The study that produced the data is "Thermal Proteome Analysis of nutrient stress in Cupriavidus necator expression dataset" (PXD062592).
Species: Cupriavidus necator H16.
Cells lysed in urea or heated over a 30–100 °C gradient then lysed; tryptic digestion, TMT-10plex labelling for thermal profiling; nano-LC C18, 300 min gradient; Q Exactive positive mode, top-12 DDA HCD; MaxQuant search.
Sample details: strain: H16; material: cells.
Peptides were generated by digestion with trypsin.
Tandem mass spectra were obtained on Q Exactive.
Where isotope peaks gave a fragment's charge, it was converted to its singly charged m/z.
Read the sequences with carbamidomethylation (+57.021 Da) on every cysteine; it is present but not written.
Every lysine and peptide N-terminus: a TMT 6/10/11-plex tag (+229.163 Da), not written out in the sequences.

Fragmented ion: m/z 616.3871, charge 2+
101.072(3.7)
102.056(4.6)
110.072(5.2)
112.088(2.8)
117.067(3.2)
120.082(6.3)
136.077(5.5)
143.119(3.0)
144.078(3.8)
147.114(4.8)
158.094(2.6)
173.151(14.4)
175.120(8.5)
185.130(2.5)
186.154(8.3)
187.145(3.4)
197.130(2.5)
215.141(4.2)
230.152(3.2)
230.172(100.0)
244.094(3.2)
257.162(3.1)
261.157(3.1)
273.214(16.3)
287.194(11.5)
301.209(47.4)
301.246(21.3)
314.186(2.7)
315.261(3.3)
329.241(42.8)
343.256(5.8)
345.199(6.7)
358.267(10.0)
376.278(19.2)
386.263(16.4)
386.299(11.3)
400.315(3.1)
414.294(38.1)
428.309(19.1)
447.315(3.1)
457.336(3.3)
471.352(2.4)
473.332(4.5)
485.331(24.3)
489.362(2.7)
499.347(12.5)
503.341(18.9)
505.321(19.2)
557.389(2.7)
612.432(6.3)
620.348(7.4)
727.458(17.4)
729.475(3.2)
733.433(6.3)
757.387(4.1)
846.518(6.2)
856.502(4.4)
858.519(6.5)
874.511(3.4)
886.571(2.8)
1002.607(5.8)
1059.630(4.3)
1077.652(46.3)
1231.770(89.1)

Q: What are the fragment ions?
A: {"E immonium": 102.056, "whole tag": 230.172, "b1": 287.194, "a2": 358.267, "y1": 376.278, "b2": 386.263, "a3": 471.352, "b3": 499.347, "y2": 505.321, "b4": 612.432, "y3": 620.348, "b5": 727.458, "y4": 733.433, "y5": 846.518, "b6": 856.502, "p": 1231.770}

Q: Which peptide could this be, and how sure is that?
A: GVLLDEK
Confidence: 99%

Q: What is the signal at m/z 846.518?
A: The ion at m/z 846.518 is y5, corresponding to the last 5 residues (LLDEK), charge 1+.

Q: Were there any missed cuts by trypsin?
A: No, none.

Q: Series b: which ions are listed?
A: b1, b2, b3, b4, b5 and b6.